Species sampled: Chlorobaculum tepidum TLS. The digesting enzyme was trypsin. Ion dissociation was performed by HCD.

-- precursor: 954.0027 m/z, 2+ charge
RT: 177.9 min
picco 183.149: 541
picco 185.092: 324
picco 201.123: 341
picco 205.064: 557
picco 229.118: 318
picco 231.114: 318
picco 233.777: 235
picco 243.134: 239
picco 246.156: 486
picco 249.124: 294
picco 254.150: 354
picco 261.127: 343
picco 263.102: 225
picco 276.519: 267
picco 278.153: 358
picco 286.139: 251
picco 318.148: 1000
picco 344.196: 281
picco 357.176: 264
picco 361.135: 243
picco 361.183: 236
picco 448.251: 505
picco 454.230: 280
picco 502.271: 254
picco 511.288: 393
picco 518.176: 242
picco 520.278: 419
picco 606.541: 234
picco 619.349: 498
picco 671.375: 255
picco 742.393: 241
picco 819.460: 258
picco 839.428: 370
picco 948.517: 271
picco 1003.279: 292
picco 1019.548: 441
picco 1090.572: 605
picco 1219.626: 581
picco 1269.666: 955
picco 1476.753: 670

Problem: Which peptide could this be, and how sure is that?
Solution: IGM(ox)LGSLEAAETVVELMK - good, 90%

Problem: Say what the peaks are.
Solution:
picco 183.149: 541 n/a
picco 185.092: 324 n/a
picco 201.123: 341 n/a
picco 205.064: 557 n/a
picco 229.118: 318 n/a
picco 231.114: 318 n/a
picco 233.777: 235 n/a
picco 243.134: 239 n/a
picco 246.156: 486 n/a
picco 249.124: 294 n/a
picco 254.150: 354 b3-CH4SO
picco 261.127: 343 y2-NH3
picco 263.102: 225 n/a
picco 276.519: 267 n/a
picco 278.153: 358 y2
picco 286.139: 251 n/a
picco 318.148: 1000 b3
picco 344.196: 281 n/a
picco 357.176: 264 n/a
picco 361.135: 243 n/a
picco 361.183: 236 n/a
picco 448.251: 505 n/a
picco 454.230: 280 n/a
picco 502.271: 254 y4-H2O
picco 511.288: 393 b6-CH4SO
picco 518.176: 242 n/a
picco 520.278: 419 y4
picco 606.541: 234 n/a
picco 619.349: 498 y5
picco 671.375: 255 n/a
picco 742.393: 241 n/a
picco 819.460: 258 y7
picco 839.428: 370 n/a
picco 948.517: 271 y8
picco 1003.279: 292 n/a
picco 1019.548: 441 y9
picco 1090.572: 605 y10
picco 1219.626: 581 y11
picco 1269.666: 955 n/a
picco 1476.753: 670 y14

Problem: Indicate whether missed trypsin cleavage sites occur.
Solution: The peptide contains none.

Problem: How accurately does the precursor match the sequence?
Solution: Calculated m/z 953.9968 implies an error of +6.1 ppm.